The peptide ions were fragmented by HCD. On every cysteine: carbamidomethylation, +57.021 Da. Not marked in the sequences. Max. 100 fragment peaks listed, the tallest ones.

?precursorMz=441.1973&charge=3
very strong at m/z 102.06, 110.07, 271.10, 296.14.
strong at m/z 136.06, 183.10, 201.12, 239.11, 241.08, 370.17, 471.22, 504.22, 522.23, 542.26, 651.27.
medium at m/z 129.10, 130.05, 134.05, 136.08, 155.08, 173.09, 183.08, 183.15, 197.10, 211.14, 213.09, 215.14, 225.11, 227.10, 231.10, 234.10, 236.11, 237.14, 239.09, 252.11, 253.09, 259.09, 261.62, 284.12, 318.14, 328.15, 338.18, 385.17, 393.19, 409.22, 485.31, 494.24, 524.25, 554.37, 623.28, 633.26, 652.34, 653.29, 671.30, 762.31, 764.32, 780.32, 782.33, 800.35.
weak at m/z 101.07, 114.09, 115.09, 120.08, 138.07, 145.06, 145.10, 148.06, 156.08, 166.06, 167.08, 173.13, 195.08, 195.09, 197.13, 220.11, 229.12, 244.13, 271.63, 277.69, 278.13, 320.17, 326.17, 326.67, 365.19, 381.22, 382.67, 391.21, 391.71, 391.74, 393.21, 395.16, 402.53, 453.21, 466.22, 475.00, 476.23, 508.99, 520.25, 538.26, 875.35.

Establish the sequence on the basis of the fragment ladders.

A neutral mass of 1320.570 Da follows from the precursor at m/z 441.1973 with charge 3+.

The y series goes from the C-terminus, and its starting value is water plus a proton (19.018):
y1 134.05: +115.03 = D
y2 271.10: +137.05 = H
y3 370.17: +99.07 = V
y4 471.22: +101.05 = T
y5 542.26: +71.04 = A
y6 671.30: +129.04 = E
y7 800.35: +129.05 = E
Gap between the last y ion and the whole peptide (MH+): 521.23 = a gap of unknown composition

b ions in order from the N-terminus, measured from a proton (1.007):
b2 239.11: +238.10 = perhaps H + T (order unknown)
b3 296.14: +57.03 = G
b4 393.19: +97.05 = P
b5 522.23: +129.04 = E
b6 651.27: +129.04 = E
b7 780.32: +129.05 = E

Reading, N- to C-terminus: <gap 238.10>GPEEEATVHD (unresolved stretches are given as masses).

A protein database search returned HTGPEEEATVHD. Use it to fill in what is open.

HT weighs 238.107, for the gap of 238.10.
Total: 1320.558 Da calculated, 1320.570 Da from the precursor.

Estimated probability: 0.99
Annotated peaks: 102.06 imm(E) | 110.07 imm(H) | 134.05 y1 | 145.10 internal AT-CO | 155.08 internal GP | 173.09 internal AT | 173.13 internal TV-CO | 197.10 b4 2+ | 201.12 internal TV | 227.10 internal PE | 231.10 internal EE-CO | 236.11 y4 2+ | 237.14 internal VH | 239.11 b2 | 241.08 internal EE-H2O | 253.09 y2-H2O | 259.09 internal EE | 261.62 b5 2+ | 271.10 y2 | 271.63 y5 2+ | 278.13 b3-H2O | 284.12 internal GPE | 296.14 b3 | 320.17 internal TVH-H2O | 338.18 internal TVH | 365.19 a4 | 370.17 y3 | 385.17 internal TGPE | 393.19 b4 | 409.22 internal ATVH | 453.21 y4-H2O | 471.22 y4 | 494.24 a5 | 504.22 b5-H2O | 522.23 b5 | 524.25 y5-H2O | 542.26 y5 | 623.28 a6 | 633.26 b6-H2O | 651.27 b6 | 653.29 y6-H2O | 671.30 y6 | 762.31 b7-H2O | 780.32 b7 | 782.33 y7-H2O | 800.35 y7